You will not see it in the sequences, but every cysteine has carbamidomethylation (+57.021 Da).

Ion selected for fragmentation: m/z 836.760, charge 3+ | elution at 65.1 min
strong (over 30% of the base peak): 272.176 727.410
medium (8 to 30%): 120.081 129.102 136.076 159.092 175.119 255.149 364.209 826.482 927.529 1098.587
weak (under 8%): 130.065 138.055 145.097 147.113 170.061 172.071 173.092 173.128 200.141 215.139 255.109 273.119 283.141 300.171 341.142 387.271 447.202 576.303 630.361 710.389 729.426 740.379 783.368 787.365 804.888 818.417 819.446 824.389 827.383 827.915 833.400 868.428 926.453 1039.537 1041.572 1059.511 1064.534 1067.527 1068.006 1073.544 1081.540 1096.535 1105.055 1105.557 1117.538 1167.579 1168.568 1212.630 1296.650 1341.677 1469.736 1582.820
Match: WIM[Oxidation]TAAHVLQENGNTVPNEVLR (firm, 99%)
Elemental formula: C109H174N32O34S
Backbone bonds with an ion: 15 of 21
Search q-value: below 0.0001
Order not fixed by the main ion series: W1-I2, T4-H7, N18-E19, V20-L21
Peak assignments: 145.097: int(TA-CO), 159.092: imm W, 172.071: int(NG), 173.092: int(TA), 175.119: y(1), 255.109: int(GNT-H2O), 272.176: a(2), 273.119: int(GNT), 300.171: b(2), 364.209: y(6)^2+, 387.271: y(3), 447.202: b(3), 630.361: y(5), 710.389: y(6)-NH3, 727.410: y(6), 826.482: y(7), 827.383: b(7), 833.400: b(15)-NH3^2+, 926.453: b(8), 927.529: y(8), 1039.537: b(9), 1041.572: y(9), 1096.535: y(20)-NH3^2+, 1098.587: y(10), 1105.055: y(20)^2+, 1105.557: y(20)^2+ iso1, 1212.630: y(11), 1296.650: b(11), 1341.677: y(12), 1469.736: y(13), 1582.820: y(14)

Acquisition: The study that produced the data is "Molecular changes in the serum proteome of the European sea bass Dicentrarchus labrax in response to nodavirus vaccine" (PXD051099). The sample derives from Dicentrarchus labrax. Recorded for this sample: material: blood serum. The enzyme used for digestion was trypsin. Instrument used: Orbitrap Exploris 480.